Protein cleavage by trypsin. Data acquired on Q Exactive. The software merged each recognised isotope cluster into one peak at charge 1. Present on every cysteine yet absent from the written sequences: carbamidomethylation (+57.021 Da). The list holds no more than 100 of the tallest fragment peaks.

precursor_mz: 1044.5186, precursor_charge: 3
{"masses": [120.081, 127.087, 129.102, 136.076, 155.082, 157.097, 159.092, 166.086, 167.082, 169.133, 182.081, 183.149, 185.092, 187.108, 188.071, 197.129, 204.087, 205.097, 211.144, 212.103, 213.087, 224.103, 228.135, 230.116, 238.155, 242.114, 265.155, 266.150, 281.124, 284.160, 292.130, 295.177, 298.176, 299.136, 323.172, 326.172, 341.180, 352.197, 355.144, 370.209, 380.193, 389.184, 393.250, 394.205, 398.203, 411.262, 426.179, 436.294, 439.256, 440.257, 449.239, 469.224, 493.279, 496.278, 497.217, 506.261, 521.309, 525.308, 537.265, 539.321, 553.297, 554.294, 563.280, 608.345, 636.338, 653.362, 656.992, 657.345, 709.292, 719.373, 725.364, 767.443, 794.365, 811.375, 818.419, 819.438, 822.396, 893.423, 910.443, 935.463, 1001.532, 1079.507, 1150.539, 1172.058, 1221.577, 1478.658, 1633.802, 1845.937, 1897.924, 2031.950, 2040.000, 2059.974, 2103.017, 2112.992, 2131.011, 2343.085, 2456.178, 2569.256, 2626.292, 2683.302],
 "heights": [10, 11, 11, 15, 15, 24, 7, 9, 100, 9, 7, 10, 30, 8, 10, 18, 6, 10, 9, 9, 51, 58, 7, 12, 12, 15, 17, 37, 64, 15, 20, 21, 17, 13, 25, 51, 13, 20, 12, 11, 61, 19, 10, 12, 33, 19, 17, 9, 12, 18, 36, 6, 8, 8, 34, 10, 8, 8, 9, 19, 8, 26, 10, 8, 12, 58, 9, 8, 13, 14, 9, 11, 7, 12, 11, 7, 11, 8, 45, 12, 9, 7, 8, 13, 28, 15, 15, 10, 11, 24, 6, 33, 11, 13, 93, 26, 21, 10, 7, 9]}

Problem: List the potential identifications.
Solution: VPITQNPCPPLKECPPCAAPDLLGGPSVF
Confidence in the match: high
Alternatives: none close

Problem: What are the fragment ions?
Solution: 166.09 -> y1, 265.16 -> y2, 449.24 -> y4, 506.26 -> y5, 563.28 -> y6, 1001.53 -> y10, 197.13 -> b2, 411.26 -> b4, 539.32 -> b5, 653.36 -> b6, 910.44 -> b8, 2059.97 -> b18, 2131.01 -> b19, 2343.09 -> b21, 1172.06 -> b21 2+, 2456.18 -> b22, 2569.26 -> b23, 2626.29 -> b24, 2683.30 -> b25, 393.25 -> b4-H2O, 521.31 -> b5-H2O, 636.34 -> b6-NH3, 893.42 -> b8-NH3, 2112.99 -> b19-H2O, 169.13 -> a2, 2103.02 -> a19, 212.10 -> internal GGP, 224.10 -> internal GPS-H2O, 228.14 -> internal LGG, 242.11 -> internal GPS, 266.15 -> internal PSV-H2O, 284.16 -> internal PSV, 299.14 -> internal GGPS, 326.17 -> internal PDL, 341.18 -> internal GPSV, 355.14 -> internal PCP, 426.18 -> internal PPCA, 436.29 -> internal PPLK, 439.26 -> internal PDLL, 496.28 -> internal PDLLG, 497.22 -> internal PPCAA, 553.30 -> internal PDLLGG, 554.29 -> internal PITQN, 725.36 -> internal PPLKEC, 120.08 -> immonium F

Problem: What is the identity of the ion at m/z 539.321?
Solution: Ion: b5. m/z: 539.321. Corresponds to the first 5 residues (VPITQ), charge 1+.

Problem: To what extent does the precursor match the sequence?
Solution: The theoretical value, m/z 1044.5169, yields a relative error of +1.6 ppm.

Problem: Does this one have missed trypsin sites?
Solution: Uncut after K12; total 1.

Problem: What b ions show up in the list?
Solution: b2, b4, b5, b6, b8, b18, b19, b21, b22, b23, b24 and b25.